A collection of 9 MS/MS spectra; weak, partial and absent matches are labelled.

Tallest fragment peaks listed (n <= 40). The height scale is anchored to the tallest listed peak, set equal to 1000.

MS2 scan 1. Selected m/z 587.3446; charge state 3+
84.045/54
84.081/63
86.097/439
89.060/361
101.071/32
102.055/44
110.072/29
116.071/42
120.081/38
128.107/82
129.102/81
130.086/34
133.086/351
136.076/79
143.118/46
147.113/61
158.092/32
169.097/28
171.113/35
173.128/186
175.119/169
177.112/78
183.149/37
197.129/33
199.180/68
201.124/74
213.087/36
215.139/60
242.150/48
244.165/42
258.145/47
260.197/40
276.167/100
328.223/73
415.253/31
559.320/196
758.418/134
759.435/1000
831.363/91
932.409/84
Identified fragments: none
First choice: no confident match
Observed mass: 1759.012 Da

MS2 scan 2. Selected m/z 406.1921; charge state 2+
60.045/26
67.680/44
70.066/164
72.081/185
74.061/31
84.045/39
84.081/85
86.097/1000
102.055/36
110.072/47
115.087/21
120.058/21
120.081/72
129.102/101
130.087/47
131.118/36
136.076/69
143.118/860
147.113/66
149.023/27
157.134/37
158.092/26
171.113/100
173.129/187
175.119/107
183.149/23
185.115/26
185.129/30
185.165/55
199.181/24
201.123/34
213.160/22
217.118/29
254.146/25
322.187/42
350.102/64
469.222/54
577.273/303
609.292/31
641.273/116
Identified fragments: y(1) +R = 175.12; y(2) +F = 322.19; y(3) +M(ox) = 469.22; y(5) +GD = 641.27; b(2) +GL = 171.11; y(1)-NH3 = 158.09; y(5)-CH4SO = 577.27; a(2) = 143.12; L/I immonium = 86.10; F immonium = 120.08
First choice: GLGDM(ox)FR
P(correct): 0.45
Runners-up: other, 0.55
Observed mass: 810.370 Da

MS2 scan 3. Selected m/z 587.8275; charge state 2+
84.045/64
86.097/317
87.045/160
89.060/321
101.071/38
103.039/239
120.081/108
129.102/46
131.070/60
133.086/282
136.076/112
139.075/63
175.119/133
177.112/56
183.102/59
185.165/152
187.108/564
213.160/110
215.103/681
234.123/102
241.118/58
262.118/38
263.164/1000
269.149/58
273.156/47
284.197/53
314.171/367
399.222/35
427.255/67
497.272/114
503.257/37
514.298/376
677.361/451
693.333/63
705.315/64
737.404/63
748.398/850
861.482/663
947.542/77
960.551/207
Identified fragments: y(1) +R = 175.12; y(4) +PE(me)V = 514.30; y(5) +Y = 677.36; y(6) +A = 748.40; y(7) +L = 861.48; y(8) +V = 960.55; b(2) +DV = 215.10; b(3) +V = 314.17; b(4) +L = 427.26; y(4)-NH3 = 497.27; a(2) = 187.11; internal VL-CO = 185.17; internal VL = 213.16; internal PE(me) = 241.12; internal VLA = 284.20; L/I immonium = 86.10; Y immonium = 136.08
First choice: DVVLAYPE(me)VR
P(correct): 0.85
Runners-up: other, 0.15
Backbone bonds with an ion: 6 of 9
Observed mass: 1173.640 Da

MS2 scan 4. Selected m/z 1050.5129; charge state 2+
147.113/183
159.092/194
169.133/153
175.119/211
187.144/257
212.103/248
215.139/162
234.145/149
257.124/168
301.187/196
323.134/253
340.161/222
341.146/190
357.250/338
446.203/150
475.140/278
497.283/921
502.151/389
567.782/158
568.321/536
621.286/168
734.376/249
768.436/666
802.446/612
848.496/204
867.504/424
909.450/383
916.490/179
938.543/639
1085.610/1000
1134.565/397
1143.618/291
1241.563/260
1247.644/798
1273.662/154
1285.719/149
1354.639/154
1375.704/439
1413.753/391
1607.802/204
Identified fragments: y(1) +K = 147.11; y(2) +S = 234.15; y(9) = 909.45; y(15) = 1607.80; b(6) = 734.38
First choice: SEFKLEIDDLSSSVESVSK with an M+1 precursor
P(correct): 0.55
Runners-up: other, 0.45
Observed mass: 2099.011 Da (M+1 peak)

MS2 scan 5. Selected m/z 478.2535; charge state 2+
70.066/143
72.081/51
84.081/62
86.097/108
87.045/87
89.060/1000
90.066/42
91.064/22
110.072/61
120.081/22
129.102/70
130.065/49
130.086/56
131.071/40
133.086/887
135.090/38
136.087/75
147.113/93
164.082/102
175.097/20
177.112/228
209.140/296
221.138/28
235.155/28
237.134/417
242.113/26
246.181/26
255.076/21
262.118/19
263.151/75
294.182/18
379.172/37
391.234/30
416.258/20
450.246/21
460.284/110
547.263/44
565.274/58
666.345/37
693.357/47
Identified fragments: y(1) +K = 147.11; y(2) +F = 294.18; y(3) +P = 391.23; y(6) +TNS = 693.36; b(1) +(+26)-H = 164.08; b(2) +V = 263.15; b(5) +TNS = 565.27; y(1)-H2O = 129.10; y(1)-NH3 = 130.09; b(5)-H2O = 547.26; a(1) = 136.09; a(2) = 235.16; P immonium = 70.07; V immonium = 72.08; K-NH3 immonium = 84.08; H immonium = 110.07; F immonium = 120.08
First choice: (+26)-HVTNSPFK
P(correct): 0.75
Runners-up: other, 0.25
Observed mass: 954.492 Da

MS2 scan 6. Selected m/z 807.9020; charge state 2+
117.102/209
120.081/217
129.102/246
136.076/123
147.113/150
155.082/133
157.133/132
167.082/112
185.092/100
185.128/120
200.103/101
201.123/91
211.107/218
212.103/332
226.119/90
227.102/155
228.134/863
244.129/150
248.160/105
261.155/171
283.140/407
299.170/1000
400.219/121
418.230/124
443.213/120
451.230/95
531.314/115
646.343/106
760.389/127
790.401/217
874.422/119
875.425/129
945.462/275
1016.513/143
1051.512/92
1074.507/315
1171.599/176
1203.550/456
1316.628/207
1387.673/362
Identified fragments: none
First choice: no reliable match
Observed mass: 1613.789 Da

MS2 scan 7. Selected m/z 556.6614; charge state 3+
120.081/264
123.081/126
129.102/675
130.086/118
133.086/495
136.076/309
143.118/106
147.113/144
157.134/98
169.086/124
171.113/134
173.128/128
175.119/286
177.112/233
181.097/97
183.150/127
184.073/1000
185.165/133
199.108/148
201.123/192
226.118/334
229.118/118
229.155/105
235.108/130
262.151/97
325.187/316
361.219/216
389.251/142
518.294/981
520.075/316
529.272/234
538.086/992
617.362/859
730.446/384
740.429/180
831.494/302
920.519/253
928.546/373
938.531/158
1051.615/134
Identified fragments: none
First choice: unassigned
Observed mass: 1666.962 Da

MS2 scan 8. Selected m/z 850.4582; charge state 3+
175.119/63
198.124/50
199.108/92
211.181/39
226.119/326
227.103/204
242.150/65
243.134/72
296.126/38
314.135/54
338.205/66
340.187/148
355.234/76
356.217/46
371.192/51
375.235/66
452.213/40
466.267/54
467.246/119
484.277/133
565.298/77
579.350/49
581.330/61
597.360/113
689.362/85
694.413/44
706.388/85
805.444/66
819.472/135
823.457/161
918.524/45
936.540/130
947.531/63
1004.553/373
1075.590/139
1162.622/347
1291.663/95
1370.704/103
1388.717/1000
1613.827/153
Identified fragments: y(1) +R = 175.12; y(3) +TV = 375.24; y(5) +W(diox)L = 706.39; y(6) +L = 819.47; y(7) +Q = 947.53; y(8) +G = 1004.55; y(9) +A = 1075.59; y(10) +S = 1162.62; y(11) +E = 1291.66; y(12) +P = 1388.72; y(14) +PQ = 1613.83; b(2) +QL = 242.15; b(3) +I = 355.23; b(4) +E = 484.28; b(5) +L = 597.36; b(6) +P = 694.41; b(7) +E = 823.46; b(8) +L = 936.54; y(5)-NH3 = 689.36; b(3)-NH3 = 338.21; b(4)-H2O = 466.27; b(4)-NH3 = 467.25; b(5)-H2O = 579.35; b(7)-H2O = 805.44; b(8)-H2O = 918.52; internal PQ-CO = 198.12; internal PE-CO = 199.11; internal PQ = 226.12; internal PE = 227.10; internal IE = 243.13; internal PES-H2O = 296.13; internal PES = 314.14; internal ELP = 340.19; internal LIE = 356.22; internal PQPE = 452.21; internal PELPQ = 565.30
First choice: QLIELPELPQPESAGQLW(diox)LTVR
P(correct): 0.90
Backbone bonds with an ion: 17 of 21
Observed mass: 2548.353 Da

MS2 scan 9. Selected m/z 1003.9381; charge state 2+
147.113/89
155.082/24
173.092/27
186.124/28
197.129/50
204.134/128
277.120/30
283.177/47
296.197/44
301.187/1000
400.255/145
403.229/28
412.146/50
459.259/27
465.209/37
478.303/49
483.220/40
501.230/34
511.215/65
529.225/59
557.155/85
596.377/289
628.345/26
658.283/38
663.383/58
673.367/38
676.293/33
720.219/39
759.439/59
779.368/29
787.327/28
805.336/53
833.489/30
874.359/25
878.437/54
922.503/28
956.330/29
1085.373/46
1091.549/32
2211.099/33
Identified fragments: y(1) +K = 147.11; y(2) +G = 204.13; y(3) +P = 301.19; y(4) +V = 400.26; y(6) +PV = 596.38; y(7) +Y = 759.44; y(8) +Y = 922.50; b(6) = 529.23; b(7) +F = 676.29; b(8) +E = 805.34; b(9) +C(triox) = 956.33; b(10) +E = 1085.37; y(2)-H2O = 186.12; y(3)-H2O = 283.18; b(5)-H2O = 412.15; b(6)-H2O = 511.22; b(7)-H2O = 658.28; b(8)-H2O = 787.33; a(2) = 173.09; a(6) = 501.23; internal PG = 155.08; internal PV = 197.13; internal FE = 277.12; internal PVV = 296.20; internal YPVV = 459.26; internal FEC(triox)E = 557.16
First choice: EAGDGVFEC(triox)EYYPVVPGK
P(correct): 0.90
Backbone bonds with an ion: 11 of 17
Observed mass: 2005.862 Da

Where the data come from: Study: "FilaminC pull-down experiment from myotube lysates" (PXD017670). The study covers Homo sapiens and Mus musculus. C2 myotube lysate incubated with Ni-NTA beads carrying His-tagged FLNc d1-3 or d18-21; elution in Laemmli buffer, SDS-PAGE, one band per lane, in-gel tryptic digest; nano-LC (µPAC C18, 1 h gradient) on Q Exactive Plus, HCD. Protease: trypsin. The peak lists were processed by MaxQuant, which moves fragments of known charge to their 1+ m/z.